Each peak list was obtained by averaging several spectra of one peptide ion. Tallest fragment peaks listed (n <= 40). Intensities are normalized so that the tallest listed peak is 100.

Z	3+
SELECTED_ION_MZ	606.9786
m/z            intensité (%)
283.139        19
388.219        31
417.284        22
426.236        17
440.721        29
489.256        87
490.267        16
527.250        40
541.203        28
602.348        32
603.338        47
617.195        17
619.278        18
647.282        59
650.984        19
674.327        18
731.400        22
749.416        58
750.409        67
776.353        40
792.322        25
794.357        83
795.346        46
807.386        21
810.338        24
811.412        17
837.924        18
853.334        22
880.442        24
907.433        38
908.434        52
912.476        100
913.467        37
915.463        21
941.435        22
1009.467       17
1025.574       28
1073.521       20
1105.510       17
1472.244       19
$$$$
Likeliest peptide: FHQSFFLYFLTGPSK (0.99)
Formula: C91H123N19O21 | Theoretical neutral mass: 1817.9141 Da | Intensity explained: 50% | Bond coverage: 7 of 14 | Order taken from the database: F1-F5, G12-K15
Labelled peaks: 912.48 (y8); 489.26 (y5); 794.36 (b6); 647.28 (b5); 749.42 (y7); 527.25 (b8-NH3++); 776.35 (b6-H2O); 907.43 (b7); 913.47 (y8 13C); 602.35 (y6); 388.22 (y4); 1025.57 (y9); 731.40 (y7-H2O); 490.27 (y5 13C)

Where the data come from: Species of origin: Zea mays. Fragment ions were generated by CID.